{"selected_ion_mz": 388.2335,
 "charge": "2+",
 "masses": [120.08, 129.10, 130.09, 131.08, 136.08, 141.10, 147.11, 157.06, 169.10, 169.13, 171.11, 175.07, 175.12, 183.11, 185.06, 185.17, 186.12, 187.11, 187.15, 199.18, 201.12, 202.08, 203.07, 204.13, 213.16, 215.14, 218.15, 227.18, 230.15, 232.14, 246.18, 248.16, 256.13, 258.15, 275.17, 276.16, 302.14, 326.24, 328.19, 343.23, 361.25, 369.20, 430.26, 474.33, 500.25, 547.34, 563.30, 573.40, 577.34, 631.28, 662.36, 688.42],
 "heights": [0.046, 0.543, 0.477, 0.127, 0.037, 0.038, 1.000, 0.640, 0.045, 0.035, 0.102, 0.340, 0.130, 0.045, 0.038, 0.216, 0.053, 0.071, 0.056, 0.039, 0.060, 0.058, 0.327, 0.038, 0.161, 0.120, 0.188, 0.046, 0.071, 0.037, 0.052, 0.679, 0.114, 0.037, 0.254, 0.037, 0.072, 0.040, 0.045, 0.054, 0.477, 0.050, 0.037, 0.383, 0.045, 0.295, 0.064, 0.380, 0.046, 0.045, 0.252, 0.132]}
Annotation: 129.10 y1-H2O, 130.09 y1-NH3, 147.11 y1, 175.07 a2, 185.06 b2-H2O, 185.17 VI-CO internal, 187.15 LT-CO internal, 199.18 IL-CO internal, 203.07 b2, 213.16 VI internal, 215.14 LT internal, 227.18 IL internal, 230.15 y2-H2O, 248.16 y2, 302.14 b3, 326.24 VIL internal, 328.19 DVI internal, 343.23 y3-H2O, 361.25 y3, 474.33 y4, 573.40 y5, 688.42 y6
Top hit: SDVILTK
Posterior probability: 0.99
PTMs: none | Molecular formula: C34H62N8O12 | Monoisotopic mass: 774.4487 Da | Share of listed intensity explained: 65% | Bonds covered: 6 of 6 | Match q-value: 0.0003

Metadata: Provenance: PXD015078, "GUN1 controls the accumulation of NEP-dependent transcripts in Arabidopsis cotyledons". The sample was taken from Arabidopsis thaliana. Conditions of this sample: strain: Col-0; genotype: wild type; material: seedlings (cotyledons); treatment: none (no lincomycin); time: 6 days after sowing; extract: soluble protein fraction. Enzyme used for proteolysis: trypsin. The instrument in this experiment was Q Exactive.